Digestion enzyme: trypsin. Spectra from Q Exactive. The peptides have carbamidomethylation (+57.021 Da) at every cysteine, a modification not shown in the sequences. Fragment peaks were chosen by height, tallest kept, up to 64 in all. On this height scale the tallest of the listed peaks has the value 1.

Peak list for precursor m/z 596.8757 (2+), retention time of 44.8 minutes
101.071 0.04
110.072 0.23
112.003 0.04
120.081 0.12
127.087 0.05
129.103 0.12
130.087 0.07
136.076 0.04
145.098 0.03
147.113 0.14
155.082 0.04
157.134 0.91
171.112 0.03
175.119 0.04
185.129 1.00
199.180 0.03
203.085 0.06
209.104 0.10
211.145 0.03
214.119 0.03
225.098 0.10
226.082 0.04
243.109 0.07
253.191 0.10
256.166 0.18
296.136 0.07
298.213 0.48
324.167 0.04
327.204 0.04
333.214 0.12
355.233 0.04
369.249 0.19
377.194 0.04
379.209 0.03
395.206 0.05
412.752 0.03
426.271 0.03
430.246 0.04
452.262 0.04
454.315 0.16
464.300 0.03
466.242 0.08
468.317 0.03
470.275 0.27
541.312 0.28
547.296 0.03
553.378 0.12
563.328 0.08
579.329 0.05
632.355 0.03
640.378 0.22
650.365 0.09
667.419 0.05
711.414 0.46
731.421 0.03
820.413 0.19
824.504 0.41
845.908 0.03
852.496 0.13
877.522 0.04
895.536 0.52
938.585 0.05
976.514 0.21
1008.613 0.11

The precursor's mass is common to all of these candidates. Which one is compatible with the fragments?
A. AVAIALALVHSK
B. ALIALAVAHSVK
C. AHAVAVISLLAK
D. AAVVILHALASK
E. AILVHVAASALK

Select B (ALIALAVAHSVK). b and y ions that find a matching peak: 5 for A, 14 for B, 3 for C, 1 for D and 5 for E.

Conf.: high, 99%
Labelled peaks: {"imm(H)": 110.072, "y1-H2O": 129.103, "y1-NH3": 130.087, "y1": 147.113, "a2": 157.134, "internal-AV": 171.112, "b2": 185.129, "internal-AH": 209.104, "internal-HS": 225.098, "internal-ALA": 256.166, "internal-AHS": 296.136, "b3": 298.213, "internal-HSV": 324.167, "y3": 333.214, "internal-ALAV": 355.233, "b4": 369.249, "internal-AVAH": 379.209, "internal-VAHS": 395.206, "y8 2+": 412.752, "y4-H2O": 452.262, "y4": 470.275, "y5": 541.312, "b6": 553.378, "y6": 640.378, "y7": 711.414, "y8": 824.504, "y9-H2O": 877.522, "y9": 895.536, "y10": 1008.613}